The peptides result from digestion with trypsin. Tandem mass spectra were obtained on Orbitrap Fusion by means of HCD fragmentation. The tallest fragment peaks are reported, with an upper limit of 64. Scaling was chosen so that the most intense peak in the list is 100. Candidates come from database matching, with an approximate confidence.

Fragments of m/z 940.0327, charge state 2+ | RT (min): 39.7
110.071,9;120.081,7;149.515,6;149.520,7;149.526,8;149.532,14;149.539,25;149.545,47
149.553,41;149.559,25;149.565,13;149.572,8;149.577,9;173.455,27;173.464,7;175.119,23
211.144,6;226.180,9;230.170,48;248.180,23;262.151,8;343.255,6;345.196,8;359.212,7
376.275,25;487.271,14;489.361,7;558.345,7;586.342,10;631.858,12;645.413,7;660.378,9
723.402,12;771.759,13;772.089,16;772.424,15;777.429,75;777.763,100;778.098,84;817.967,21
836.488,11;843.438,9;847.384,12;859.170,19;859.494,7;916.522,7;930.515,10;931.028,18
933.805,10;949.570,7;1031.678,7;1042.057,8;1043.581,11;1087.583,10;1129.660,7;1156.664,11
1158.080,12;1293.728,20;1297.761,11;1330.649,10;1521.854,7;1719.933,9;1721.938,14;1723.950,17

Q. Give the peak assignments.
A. 175.12 y1 +R | 262.15 y2 +S | 930.52 y8 | 1043.58 y9 +I | 1156.66 y10 +L | 1293.73 y11 +H | 359.21 b1 +[+229.1629]-E | 487.27 b2 +Q | 586.34 b3 +V | 723.40 b4 +H | 836.49 b5 +L | 949.57 b6 +I | 631.86 b9^2 +QNA | 558.35 a3 | 931.03 precursor-H2O^2 | 110.07 H immonium | 230.17 cleaved tag

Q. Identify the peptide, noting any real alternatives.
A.
* [+229.1629]-EQVHLIQNAIIESR (very strong, 99%)

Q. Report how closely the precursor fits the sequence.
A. m/z calculated: 940.0336. Resulting error: -0.9 ppm.